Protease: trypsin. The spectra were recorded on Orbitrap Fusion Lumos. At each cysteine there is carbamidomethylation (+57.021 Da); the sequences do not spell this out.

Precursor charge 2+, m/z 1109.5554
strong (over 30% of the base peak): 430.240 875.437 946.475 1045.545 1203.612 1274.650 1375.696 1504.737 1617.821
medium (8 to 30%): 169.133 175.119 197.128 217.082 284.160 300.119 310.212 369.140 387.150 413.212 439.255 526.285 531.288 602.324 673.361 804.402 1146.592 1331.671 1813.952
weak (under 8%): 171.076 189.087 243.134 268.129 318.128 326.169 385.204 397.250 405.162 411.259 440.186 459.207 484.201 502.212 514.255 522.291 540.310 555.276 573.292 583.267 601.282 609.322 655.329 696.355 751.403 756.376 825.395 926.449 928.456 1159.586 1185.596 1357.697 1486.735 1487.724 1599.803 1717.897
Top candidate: TDTSPVLETAGTVAAMAATPSAR (confident)
PTMs: none; Molecular formula: C92H156N26O35S; Calculated monoisotopic mass: 2217.0947 Da; Precursor error: +0.7 ppm; Matched intensity: 89%; Cleavages seen: 19 of 22; Measured neutral mass: 2217.096 Da
Fragment matches:
- 175.119: y1
- 430.240: y4
- 531.288: y5
- 602.324: y6
- 673.361: y7
- 804.402: y8
- 875.437: y9
- 946.475: y10
- 1045.545: y11
- 1146.592: y12
- 1203.612: y13
- 1274.650: y14
- 1375.696: y15
- 1504.737: y16
- 1617.821: y17
- 1813.952: y19
- 217.082: b2
- 318.128: b3
- 405.162: b4
- 502.212: b5
- 601.282: b6
- 413.212: y4-NH3
- 928.456: y10-H2O
- 1185.596: y13-H2O
- 1357.697: y15-H2O
- 1486.735: y16-H2O
- 1487.724: y16-NH3
- 1599.803: y17-H2O
- 300.119: b3-H2O
- 387.150: b4-H2O
- 484.201: b5-H2O
- 583.267: b6-H2O
- 696.355: b7-H2O
- 825.395: b8-H2O
- 926.449: b9-H2O
- 189.087: a2
- 169.133: internal PV-CO
- 197.128: internal PV
- 243.134: internal LE
- 284.160: internal SPV
- 310.212: internal PVL
- 385.204: internal TSPV
- 439.255: internal PVLE